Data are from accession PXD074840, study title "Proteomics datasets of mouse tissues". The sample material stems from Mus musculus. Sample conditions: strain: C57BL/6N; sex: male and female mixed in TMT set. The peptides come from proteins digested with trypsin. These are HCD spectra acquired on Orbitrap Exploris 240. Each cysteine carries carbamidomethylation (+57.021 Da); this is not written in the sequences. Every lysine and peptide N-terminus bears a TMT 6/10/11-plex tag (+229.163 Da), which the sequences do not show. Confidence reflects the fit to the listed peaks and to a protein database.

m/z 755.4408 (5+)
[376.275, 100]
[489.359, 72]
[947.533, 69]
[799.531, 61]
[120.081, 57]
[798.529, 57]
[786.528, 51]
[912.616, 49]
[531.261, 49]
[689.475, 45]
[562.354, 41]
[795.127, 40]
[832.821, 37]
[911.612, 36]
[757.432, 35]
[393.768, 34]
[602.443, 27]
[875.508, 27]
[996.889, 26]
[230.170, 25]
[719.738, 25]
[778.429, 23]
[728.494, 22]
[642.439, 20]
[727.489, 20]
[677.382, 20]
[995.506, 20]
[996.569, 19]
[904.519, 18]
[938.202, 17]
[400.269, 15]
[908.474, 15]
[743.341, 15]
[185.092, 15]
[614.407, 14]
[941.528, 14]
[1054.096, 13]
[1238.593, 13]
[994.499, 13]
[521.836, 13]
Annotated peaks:
y1 +K: 376.275
y2 +L: 489.359
y3 +L: 602.443
y4 +S: 689.475
y5 +P: 786.528
y5²⁺: 393.768
b3 +EGD: 531.261
b5 +PD: 743.341
b13³⁺: 719.738
b14³⁺ +L: 757.432
b15³⁺ +L: 795.127
b16³⁺ +I: 832.821
b17³⁺ +Q: 875.508
b18³⁺ +S: 904.519
b19³⁺ +E: 947.533
internal-PS: 185.092
imm(F): 120.081
intact tag: 230.170
Best match: EGDPDQLSKEELKLLIQSEFPSLLK 99%
Modifications: only the fixed ones
Formula: C160[13C]16H290N34[15N]4O51
Monoisotopic mass: 3772.1685 Da
Backbone bonds with an ion: 14 of 24
Protein: Protein S100-G (S100g, P97816)
Position in protein: 21-45
Measured neutral mass: 3772.168 Da
Another precursor seems to contribute: ILGTLALIDQSETDWK [z=3] - y2 562.354, b4 614.407, y3 677.382, b5 727.489, y4 778.429, b6 798.529, b7 911.612, y6 994.499